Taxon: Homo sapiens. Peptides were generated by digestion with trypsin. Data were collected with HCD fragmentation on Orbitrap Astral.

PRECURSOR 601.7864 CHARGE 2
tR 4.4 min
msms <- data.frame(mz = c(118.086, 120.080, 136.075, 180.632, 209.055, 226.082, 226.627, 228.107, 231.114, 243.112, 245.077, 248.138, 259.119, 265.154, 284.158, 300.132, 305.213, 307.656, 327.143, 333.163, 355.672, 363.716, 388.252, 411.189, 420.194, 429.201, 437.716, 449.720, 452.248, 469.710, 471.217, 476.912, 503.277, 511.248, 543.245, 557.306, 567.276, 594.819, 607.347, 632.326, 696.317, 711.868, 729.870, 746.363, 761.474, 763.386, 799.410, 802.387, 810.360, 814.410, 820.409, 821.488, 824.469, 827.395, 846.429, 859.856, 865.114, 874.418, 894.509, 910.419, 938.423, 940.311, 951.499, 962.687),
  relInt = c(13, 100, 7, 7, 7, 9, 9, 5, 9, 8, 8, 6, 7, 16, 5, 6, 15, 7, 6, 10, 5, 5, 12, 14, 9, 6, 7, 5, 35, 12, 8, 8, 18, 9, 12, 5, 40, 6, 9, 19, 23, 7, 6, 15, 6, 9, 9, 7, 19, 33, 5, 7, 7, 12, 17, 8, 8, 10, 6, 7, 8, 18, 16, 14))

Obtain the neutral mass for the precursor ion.
1201.558 Da, which is the difference m/z − 1.00728 multiplied by 2.

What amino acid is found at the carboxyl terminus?
V (valine).

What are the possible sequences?
(tmtpro)-M(ox)DENQFV
Estimated confidence: near certain, 99%

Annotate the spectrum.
[(118.086, "y1"), (265.154, "y2"), (452.248, "b1"), (567.276, "b2"), (696.317, "b3"), (810.360, "b4"), (938.423, "b5"), (503.277, "b2-CH4SO"), (746.363, "b4-CH4SO"), (874.418, "b5-CH4SO"), (910.419, "a5"), (120.080, "imm(F)"), (305.213, "intact tag")]

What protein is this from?
Dihydropyrimidinase-related protein 1 (CRMP1, Q14194), residues 375 to 381 (shared; other genes: 2).

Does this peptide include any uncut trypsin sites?
None present.